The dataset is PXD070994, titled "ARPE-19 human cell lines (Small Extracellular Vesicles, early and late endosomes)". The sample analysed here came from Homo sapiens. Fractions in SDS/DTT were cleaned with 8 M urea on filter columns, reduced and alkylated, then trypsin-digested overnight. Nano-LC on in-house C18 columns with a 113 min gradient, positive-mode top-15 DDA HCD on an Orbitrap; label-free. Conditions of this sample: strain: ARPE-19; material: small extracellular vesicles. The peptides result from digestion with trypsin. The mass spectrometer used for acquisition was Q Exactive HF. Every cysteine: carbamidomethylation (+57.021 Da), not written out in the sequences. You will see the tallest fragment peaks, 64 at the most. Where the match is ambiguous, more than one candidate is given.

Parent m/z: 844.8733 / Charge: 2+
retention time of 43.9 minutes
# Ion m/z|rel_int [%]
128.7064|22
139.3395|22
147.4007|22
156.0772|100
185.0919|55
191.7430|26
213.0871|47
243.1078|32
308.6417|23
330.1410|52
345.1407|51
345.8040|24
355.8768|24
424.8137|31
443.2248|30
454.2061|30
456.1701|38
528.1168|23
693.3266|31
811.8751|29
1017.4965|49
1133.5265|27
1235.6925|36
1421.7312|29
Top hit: DPDQTDGPGLSYLSSH (99%)
Modifications: none; Chemical formula: C71H105N19O29; Share of listed intensity explained: 57%; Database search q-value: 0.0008; Protein: Gelsolin (GSN, Q3SX14); Residues: 347-362; Protein's organism: Bos taurus; Neutral mass: 1687.732 Da; Peptide ends: one end was not made by the enzyme
Marked peaks: 156.0772 -> y1, 185.0919 -> a2, 330.1410 -> y3, 345.1407 -> int. DQT, 1017.4965 -> y10, 213.0871 -> b2, 456.1701 -> b4, 243.1078 -> y2, 693.3266 -> y6, 443.2248 -> y4